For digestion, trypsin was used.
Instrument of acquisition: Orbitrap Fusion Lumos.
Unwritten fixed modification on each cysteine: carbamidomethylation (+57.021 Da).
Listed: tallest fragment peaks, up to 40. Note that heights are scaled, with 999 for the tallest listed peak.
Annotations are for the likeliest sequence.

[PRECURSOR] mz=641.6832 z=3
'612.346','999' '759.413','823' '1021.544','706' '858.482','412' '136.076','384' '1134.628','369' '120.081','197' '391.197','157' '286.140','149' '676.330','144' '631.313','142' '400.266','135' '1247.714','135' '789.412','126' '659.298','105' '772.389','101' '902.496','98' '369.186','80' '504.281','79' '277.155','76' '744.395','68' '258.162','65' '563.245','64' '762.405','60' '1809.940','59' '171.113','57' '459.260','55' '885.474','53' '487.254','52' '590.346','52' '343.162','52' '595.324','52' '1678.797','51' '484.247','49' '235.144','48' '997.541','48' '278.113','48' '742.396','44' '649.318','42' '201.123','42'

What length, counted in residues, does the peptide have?
It contains 16 residues.

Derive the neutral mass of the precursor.
Take the m/z, subtract 1.00728, multiply what remains by 3, and you get 1922.028 Da.

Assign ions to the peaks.
y3 400.266, y5 612.346, y6 759.413, y7 858.482, y8 1021.544, y9 1134.628, y10 1247.714, y15 1809.940, b2 171.113, b3 286.140, b6 676.330, b7 789.412, b8 902.496, y5-NH3 595.324, b6-NH3 659.298, b7-NH3 772.389, b8-NH3 885.474, internal YL 277.155, internal NY 278.113, internal DLN 343.162, internal PDR 369.186, internal LNY 391.197, internal LNYL 504.281, immonium F 120.081, immonium Y 136.076

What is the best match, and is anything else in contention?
{"LGDLNYLIYVFPDRPK": "very strong"}

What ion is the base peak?
The peak at m/z 612.346 belongs to y5, i.e. the last 5 residues (PDRPK), charge 1+.

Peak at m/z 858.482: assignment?
The ion y7 accounts for m/z 858.482: the last 7 residues (VFPDRPK), charge 1+.

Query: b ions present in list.
b2, b3, b6, b7 and b8.

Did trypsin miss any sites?
Zero.